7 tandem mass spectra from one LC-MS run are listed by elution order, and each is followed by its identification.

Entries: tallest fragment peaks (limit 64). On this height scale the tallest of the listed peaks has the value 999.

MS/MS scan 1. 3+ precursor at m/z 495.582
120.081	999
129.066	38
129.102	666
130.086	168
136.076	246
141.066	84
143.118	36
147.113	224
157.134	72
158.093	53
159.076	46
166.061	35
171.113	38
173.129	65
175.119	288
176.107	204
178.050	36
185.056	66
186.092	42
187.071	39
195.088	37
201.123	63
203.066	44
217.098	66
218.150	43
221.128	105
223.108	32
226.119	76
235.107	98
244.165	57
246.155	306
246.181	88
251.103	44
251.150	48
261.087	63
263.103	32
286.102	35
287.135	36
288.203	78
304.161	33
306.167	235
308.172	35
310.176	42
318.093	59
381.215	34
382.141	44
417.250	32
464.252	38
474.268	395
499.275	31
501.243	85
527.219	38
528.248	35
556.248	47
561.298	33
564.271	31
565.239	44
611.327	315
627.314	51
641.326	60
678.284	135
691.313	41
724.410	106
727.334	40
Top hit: DDKESSVIHGIER, firm, 99%
Peak identities:
175.119	y1
304.161	y2
417.250	y3
474.268	y4
611.327	y5
306.167	y5²⁺
724.410	y6
499.275	y9²⁺
158.093	y1-NH3
287.135	y2-NH3
203.066	a2
308.172	internal IHG

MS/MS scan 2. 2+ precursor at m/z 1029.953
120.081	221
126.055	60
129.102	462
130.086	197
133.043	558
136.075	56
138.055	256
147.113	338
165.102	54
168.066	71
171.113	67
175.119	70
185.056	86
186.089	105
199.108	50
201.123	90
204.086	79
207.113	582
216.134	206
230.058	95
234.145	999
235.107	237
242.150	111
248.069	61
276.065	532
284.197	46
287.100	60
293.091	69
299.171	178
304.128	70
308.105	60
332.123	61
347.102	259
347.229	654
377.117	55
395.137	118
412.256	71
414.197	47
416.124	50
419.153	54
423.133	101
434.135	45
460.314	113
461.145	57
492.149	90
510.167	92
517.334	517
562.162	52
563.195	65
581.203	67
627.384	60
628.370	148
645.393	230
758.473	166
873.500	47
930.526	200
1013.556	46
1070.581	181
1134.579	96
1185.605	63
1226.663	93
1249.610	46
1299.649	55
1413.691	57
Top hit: SFC[+57.0215]DANNDGM[+15.9949]GDIQGIISK selected as M+1, firm, 98%
Peak identities:
147.113	y1
234.145	y2
347.229	y3
460.314	y4
517.334	y5
645.393	y6
758.473	y7
873.500	y8
930.526	y9
1134.579	y11
1249.610	y12
235.107	b2
395.137	b3
510.167	b4
581.203	b5
129.102	y1-H2O
130.086	y1-NH3
216.134	y2-H2O
627.384	y6-H2O
628.370	y6-NH3
1013.556	y10-CH4SO
1070.581	y11-CH4SO
1185.605	y12-CH4SO
1299.649	y13-CH4SO
1413.691	y14-CH4SO
563.195	b5-H2O
207.113	a2
171.113	internal GI
186.089	internal AN
201.123	internal IS
242.150	internal IQ
248.069	internal C[+57.0215]D-CO
276.065	internal C[+57.0215]D
284.197	internal GII
287.100	internal NDG
299.171	internal IQG
308.105	internal FC[+57.0215]
347.102	internal C[+57.0215]DA
412.256	internal IQGI
414.197	internal GDIQ
423.133	internal FC[+57.0215]D
434.135	internal NDGM[+15.9949]
461.145	internal C[+57.0215]DAN
120.081	imm F
133.043	imm C(cam)

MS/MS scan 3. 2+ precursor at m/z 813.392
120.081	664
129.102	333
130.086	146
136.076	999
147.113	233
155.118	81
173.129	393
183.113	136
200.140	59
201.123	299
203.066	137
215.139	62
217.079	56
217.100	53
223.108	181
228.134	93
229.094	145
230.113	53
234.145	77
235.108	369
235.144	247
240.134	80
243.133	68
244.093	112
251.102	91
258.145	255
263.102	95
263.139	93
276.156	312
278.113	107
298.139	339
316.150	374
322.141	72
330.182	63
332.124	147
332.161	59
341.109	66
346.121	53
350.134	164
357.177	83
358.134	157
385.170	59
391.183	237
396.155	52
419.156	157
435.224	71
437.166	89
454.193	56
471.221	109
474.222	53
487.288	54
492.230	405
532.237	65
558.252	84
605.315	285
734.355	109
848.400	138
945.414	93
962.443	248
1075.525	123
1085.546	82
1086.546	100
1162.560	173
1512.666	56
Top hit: ISDFSLNNELTDEK selected as M+1, firm, 99%
Peak identities:
147.113	y1
276.156	y2
391.183	y3
492.230	y4
605.315	y5
734.355	y6
848.400	y7
962.443	y8
1075.525	y9
1162.560	y10
201.123	b2
316.150	b3
129.102	y1-H2O
130.086	y1-NH3
258.145	y2-H2O
474.222	y4-H2O
945.414	y8-NH3
183.113	b2-H2O
298.139	b3-H2O
532.237	b5-H2O
173.129	a2
200.140	internal LN-CO
203.066	internal SD
215.139	internal LT
228.134	internal LN
229.094	internal NN
235.108	internal FS
243.133	internal EL
244.093	internal NE
263.102	internal DF
332.124	internal SDF-H2O
350.134	internal SDF
357.177	internal NEL
358.134	internal NNE
437.166	internal SDFS
471.221	internal LNNE
120.081	imm F

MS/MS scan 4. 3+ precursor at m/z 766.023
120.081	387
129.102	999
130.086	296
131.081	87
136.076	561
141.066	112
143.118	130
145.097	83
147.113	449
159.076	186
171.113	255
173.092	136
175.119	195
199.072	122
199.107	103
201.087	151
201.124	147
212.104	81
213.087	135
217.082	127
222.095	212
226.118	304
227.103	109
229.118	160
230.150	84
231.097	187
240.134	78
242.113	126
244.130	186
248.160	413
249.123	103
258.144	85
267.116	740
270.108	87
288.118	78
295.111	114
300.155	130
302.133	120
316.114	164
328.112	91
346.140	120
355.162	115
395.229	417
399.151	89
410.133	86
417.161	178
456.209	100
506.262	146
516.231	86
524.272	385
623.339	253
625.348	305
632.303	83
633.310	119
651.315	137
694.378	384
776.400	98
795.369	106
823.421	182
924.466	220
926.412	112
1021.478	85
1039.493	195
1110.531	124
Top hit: MYDKLSGMTGTADTEAVEFTK selected as M+1, firm, 99%
Peak identities:
147.113	y1
248.160	y2
395.229	y3
524.272	y4
623.339	y5
694.378	y6
823.421	y7
924.466	y8
1039.493	y9
1110.531	y10
295.111	b2
410.133	b3
651.315	b5
795.369	b7
926.412	b8
129.102	y1-H2O
130.086	y1-NH3
230.150	y2-H2O
506.262	y4-H2O
1021.478	y9-H2O
633.310	b5-H2O
267.116	a2
131.081	internal TG-CO
141.066	internal TG-H2O
143.118	internal AV-CO
145.097	internal TA-CO
159.076	internal TG
171.113	internal AV
173.092	internal TA
199.072	internal DT-H2O
201.087	internal EA
201.124	internal LS
213.087	internal TE-H2O
217.082	internal DT
229.118	internal VE
231.097	internal TE
240.134	internal LSG-H2O
244.130	internal DK
249.123	internal FT
258.144	internal LSG
270.108	internal TAD-H2O
288.118	internal TAD
300.155	internal EAV
302.133	internal TEA
417.161	internal ADTE
120.081	imm F
136.076	imm Y

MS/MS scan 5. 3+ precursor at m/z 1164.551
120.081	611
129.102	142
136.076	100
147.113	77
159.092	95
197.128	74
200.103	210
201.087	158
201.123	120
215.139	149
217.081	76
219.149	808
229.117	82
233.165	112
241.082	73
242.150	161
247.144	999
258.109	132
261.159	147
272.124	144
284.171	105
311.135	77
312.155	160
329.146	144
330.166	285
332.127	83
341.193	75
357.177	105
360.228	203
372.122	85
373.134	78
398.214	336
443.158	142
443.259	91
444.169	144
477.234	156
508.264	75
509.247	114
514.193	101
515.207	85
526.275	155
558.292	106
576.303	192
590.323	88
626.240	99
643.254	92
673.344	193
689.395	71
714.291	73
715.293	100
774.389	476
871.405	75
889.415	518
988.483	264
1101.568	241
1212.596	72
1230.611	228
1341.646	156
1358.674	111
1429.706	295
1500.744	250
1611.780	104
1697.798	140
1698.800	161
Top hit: VFLTDIQMEAAEAQEDAQAAQELVDTFQGGHK selected as M+1, good, 85% or VFLTDIQ[+0.9840]MEAAEAQEDAQAAQELVDTFQGGHK, speculative, 5% or VFLTDIQMEAAEAQ[+0.9840]EDAQAAQELVDTFQGGHK, speculative, 5%
Peak identities for the first candidate:
147.113	y1
284.171	y2
341.193	y3
398.214	y4
526.275	y5
673.344	y6
774.389	y7
889.415	y8
988.483	y9
1101.568	y10
1230.611	y11
1358.674	y12
1429.706	y13
1500.744	y14
247.144	b2
360.228	b3
576.303	b5
129.102	y1-H2O
509.247	y5-NH3
871.405	y8-H2O
1212.596	y11-H2O
1341.646	y12-NH3
1611.780	y15-NH3
558.292	b5-H2O
219.149	a2
197.128	internal LT-H2O
200.103	internal AQ
201.087	internal EA
201.123	internal DI-CO
215.139	internal LT
217.081	internal TD
229.117	internal DI
233.165	internal FL-CO
242.150	internal IQ
258.109	internal QE
261.159	internal FL
272.124	internal EAA
311.135	internal EAQ-H2O
312.155	internal LTD-H2O
329.146	internal EAQ
330.166	internal LTD
332.127	internal MEA
357.177	internal DIQ
373.134	internal QED
444.169	internal AQED
477.234	internal FLTD
120.081	imm F

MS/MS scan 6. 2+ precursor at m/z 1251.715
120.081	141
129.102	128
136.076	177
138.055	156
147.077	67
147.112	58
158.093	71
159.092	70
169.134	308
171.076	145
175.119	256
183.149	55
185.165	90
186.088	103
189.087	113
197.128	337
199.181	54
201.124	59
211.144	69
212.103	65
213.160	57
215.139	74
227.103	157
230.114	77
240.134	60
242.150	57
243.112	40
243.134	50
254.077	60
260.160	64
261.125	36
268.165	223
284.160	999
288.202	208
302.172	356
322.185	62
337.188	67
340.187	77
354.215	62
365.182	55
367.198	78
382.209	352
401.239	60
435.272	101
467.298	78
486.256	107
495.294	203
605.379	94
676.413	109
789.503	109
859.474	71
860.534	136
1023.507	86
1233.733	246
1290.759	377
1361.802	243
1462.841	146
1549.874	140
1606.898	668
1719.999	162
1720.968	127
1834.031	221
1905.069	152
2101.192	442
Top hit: STLVPVANIGSTAGPYLALAGIIFR selected as M+1, firm, 99%
Peak identities:
175.119	y1
322.185	y2
435.272	y3
605.379	y5
676.413	y6
789.503	y7
860.534	y8
1233.733	y11
1290.759	y12
1361.802	y13
1462.841	y14
1549.874	y15
1606.898	y16
1719.999	y17
1834.031	y18
1905.069	y19
2101.192	y21
189.087	b2
302.172	b3
401.239	b4
158.093	y1-NH3
171.076	b2-H2O
284.160	b3-H2O
169.134	internal VP-CO
185.165	internal LV-CO
186.088	internal AN
197.128	internal VP
212.103	internal TAG-H2O
213.160	internal LV
215.139	internal TL
230.114	internal TAG
242.150	internal LAG
261.125	internal PY
268.165	internal PVA
382.209	internal PVAN
495.294	internal PVANI
120.081	imm F
136.076	imm Y

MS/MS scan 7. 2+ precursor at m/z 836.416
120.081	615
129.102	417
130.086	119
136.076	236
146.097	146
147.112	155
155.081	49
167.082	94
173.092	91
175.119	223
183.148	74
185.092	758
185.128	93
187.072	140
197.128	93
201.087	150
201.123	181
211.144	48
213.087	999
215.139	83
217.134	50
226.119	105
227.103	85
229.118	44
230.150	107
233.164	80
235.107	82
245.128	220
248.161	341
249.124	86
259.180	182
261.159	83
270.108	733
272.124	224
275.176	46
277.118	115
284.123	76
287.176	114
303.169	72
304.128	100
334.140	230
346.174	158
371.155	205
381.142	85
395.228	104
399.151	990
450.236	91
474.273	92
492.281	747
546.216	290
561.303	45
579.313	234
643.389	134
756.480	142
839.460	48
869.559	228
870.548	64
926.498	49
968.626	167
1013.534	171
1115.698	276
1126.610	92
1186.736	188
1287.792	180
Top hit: [+26.0157]-DAGEFLSSFLSPFTK, good, 90%
Peak identities:
147.112	y1
248.161	y2
395.228	y3
492.281	y4
579.313	y5
839.460	y7
926.498	y8
1013.534	y9
1126.610	y10
213.087	b2
270.108	b3
399.151	b4
546.216	b5
129.102	y1-H2O
130.086	y1-NH3
230.150	y2-H2O
474.273	y4-H2O
561.303	y5-H2O
381.142	b4-H2O
185.092	a2
371.155	a4
187.072	internal GE
201.123	internal LS
217.134	internal PF-CO
233.164	internal FL-CO
235.107	internal SF
245.128	internal PF
249.124	internal FT
261.159	internal FL
277.118	internal EF
334.140	internal GEF
346.174	internal PFT
120.081	imm F

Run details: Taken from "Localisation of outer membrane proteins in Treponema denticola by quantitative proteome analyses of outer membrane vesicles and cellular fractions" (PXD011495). The sample was sourced from Treponema denticola ATCC 35405. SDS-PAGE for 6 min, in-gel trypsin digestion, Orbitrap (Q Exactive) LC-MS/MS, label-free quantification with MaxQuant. Proteolysis was carried out with trypsin. The mass spectrometer used for acquisition was Q Exactive.